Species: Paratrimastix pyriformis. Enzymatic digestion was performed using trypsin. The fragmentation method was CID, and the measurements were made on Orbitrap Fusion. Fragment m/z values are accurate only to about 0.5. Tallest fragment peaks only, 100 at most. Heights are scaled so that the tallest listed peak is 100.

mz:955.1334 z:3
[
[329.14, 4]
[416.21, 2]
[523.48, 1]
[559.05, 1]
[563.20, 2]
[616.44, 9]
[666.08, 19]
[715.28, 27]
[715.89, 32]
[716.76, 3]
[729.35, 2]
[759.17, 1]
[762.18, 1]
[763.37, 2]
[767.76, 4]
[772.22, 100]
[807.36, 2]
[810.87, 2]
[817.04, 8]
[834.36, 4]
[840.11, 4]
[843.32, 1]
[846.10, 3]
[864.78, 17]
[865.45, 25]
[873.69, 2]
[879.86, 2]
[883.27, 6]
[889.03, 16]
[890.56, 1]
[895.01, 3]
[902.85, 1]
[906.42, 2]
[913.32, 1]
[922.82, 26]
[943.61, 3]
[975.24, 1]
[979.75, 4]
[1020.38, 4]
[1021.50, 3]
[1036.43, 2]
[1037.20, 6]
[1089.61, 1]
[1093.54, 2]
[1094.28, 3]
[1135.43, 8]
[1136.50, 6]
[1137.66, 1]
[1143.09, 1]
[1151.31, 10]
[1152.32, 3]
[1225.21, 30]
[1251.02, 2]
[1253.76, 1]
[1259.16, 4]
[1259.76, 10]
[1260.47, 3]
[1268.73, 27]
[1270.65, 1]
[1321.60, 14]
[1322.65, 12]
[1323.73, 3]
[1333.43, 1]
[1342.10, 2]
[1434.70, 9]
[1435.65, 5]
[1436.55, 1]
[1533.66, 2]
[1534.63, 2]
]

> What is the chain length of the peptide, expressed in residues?
It has 21 residues.

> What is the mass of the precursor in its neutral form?
With 1.00728 as the proton mass, (m/z − 1.00728) × 3 = 2862.378 Da.

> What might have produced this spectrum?
[TMT6plex]-EAEK[TMT6plex]EADVVIWDGGNNDFSFY - firm

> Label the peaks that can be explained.
- b10^2, 772.22
- b9^2, 715.89
- b12^2, 922.82
- b11^2, 865.45
- b8^2, 666.08
- y11, 1321.60
- y11 M+1, 1322.65
- b17^2, 1151.31
- b7^2, 616.44
- y12, 1434.70
- y10, 1135.43
- y10 M+1, 1136.50
- y12 M+1, 1435.65
- b19-H2O^2, 1259.16
- y9, 1020.38
- y2, 329.14
- b14^2, 979.75
- y9 M+1, 1021.50
- y3, 416.21
- b20^2, 1342.10

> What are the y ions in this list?
y2, y3, y9, y10, y11 and y12.

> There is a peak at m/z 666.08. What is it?
The peak at m/z 666.08 is the ion b8^2, which here means the first 8 residues (EAEKEADV), charge 2+.

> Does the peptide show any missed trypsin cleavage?
After K4; 1 in total.

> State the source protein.
Cobalamin synthesis protein P47K (PAPYR_6463, A0ABQ8UME8), residues 774 to 794.